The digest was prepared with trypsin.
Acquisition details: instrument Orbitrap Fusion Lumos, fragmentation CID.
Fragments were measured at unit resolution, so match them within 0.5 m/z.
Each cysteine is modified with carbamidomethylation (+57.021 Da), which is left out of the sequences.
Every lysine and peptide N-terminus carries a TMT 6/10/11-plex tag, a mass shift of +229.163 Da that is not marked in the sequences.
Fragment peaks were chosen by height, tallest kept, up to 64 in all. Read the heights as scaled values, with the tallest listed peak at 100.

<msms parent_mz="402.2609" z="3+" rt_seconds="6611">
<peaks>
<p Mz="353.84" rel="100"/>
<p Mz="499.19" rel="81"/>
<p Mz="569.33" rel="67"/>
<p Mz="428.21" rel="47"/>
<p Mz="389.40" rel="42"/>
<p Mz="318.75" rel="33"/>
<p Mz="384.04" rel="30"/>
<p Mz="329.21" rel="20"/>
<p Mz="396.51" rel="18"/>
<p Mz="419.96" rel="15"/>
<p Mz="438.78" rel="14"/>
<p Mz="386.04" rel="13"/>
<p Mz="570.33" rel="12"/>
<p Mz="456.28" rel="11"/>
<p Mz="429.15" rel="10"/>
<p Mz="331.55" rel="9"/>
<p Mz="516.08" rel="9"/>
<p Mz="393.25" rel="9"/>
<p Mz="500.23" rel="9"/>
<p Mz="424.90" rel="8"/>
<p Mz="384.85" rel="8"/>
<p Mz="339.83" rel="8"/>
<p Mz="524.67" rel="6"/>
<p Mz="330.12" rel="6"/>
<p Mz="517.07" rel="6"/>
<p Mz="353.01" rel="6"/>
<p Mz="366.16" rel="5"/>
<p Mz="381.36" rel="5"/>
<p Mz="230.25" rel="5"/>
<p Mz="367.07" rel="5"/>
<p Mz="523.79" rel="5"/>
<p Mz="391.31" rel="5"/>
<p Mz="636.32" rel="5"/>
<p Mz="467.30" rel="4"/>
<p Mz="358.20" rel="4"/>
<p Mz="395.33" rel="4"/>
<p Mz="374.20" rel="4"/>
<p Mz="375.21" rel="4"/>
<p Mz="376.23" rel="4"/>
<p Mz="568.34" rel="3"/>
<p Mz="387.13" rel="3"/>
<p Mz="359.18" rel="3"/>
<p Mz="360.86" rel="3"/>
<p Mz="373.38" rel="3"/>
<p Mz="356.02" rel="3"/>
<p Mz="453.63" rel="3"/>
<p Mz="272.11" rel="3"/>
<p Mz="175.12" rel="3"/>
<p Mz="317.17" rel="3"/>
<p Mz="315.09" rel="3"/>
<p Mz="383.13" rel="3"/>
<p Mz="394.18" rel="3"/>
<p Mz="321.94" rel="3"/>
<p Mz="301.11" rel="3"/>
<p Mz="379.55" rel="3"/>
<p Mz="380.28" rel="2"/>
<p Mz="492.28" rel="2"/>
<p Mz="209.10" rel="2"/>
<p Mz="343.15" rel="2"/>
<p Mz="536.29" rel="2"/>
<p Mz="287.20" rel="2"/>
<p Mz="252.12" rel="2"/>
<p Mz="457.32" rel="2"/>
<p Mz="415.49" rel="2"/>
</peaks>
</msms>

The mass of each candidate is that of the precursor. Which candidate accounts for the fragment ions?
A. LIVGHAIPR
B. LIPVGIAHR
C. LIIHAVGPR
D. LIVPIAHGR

C

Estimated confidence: 99%
Labelled peaks: 175.12 [y1]; 272.11 [y2]; 318.75 [y6^2]; 329.21 [y3]; 343.15 [b1]; 353.84 [b4^2]; 389.40 [b5^2]; 396.51 [precursor-H2O^3]; 428.21 [y4]; 429.15 [y4+i]; 438.78 [b6^2]; 456.28 [b2]; 457.32 [b2+i]; 499.19 [y5]; 500.23 [y5+i]; 516.08 [b8^2]; 569.33 [b3]; 570.33 [b3+i]; 636.32 [y6]